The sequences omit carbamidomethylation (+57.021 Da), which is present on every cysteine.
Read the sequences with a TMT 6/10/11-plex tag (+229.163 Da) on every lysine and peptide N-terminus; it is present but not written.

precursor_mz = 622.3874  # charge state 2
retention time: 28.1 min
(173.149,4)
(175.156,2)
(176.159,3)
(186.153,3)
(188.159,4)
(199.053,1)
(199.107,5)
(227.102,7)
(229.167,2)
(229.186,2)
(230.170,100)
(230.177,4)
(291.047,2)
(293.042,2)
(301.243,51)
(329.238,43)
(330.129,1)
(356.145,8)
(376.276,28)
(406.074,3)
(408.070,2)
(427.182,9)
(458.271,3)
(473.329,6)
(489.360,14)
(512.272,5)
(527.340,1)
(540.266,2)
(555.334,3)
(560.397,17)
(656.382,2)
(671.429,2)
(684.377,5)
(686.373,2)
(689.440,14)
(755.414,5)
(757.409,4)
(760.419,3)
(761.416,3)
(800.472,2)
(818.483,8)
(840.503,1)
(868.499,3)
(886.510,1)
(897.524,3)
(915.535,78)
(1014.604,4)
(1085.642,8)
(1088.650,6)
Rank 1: VPEEALK
Assignment confidence: 99%
Next best: n/a
Mass error: +1.1 ppm | Share of listed intensity explained: 85% | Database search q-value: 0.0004 | Residues whose order the peaks leave open: none
Fragment assignments:
(173.149,4) = unknown
(175.156,2) = unknown
(176.159,3) = unknown
(186.153,3) = unknown
(188.159,4) = unknown
(199.053,1) = unknown
(199.107,5) = internal-PE-28
(227.102,7) = internal-PE
(229.167,2) = unknown
(229.186,2) = unknown
(230.170,100) = whole tag
(230.177,4) = unknown
(291.047,2) = unknown
(293.042,2) = unknown
(301.243,51) = a1
(329.238,43) = b1
(330.129,1) = internal-EEA
(356.145,8) = internal-PEE
(376.276,28) = y1
(406.074,3) = unknown
(408.070,2) = unknown
(427.182,9) = internal-PEEA
(458.271,3) = y6(2+)
(473.329,6) = unknown
(489.360,14) = y2
(512.272,5) = unknown
(527.340,1) = a3
(540.266,2) = internal-PEEAL
(555.334,3) = b3
(560.397,17) = y3
(656.382,2) = a4
(671.429,2) = y4-18
(684.377,5) = b4
(686.373,2) = unknown
(689.440,14) = y4
(755.414,5) = b5
(757.409,4) = unknown
(760.419,3) = unknown
(761.416,3) = unknown
(800.472,2) = y5-18
(818.483,8) = y5
(840.503,1) = a6
(868.499,3) = b6
(886.510,1) = unknown
(897.524,3) = y6-18
(915.535,78) = y6
(1014.604,4) = unknown
(1085.642,8) = unknown
(1088.650,6) = unknown

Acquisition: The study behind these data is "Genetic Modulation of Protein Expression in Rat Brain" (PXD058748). The sample analysed here came from Rattus norvegicus. Sample conditions: material: whole brain. Cleavage enzyme: trypsin. Acquired on Orbitrap Fusion with HCD.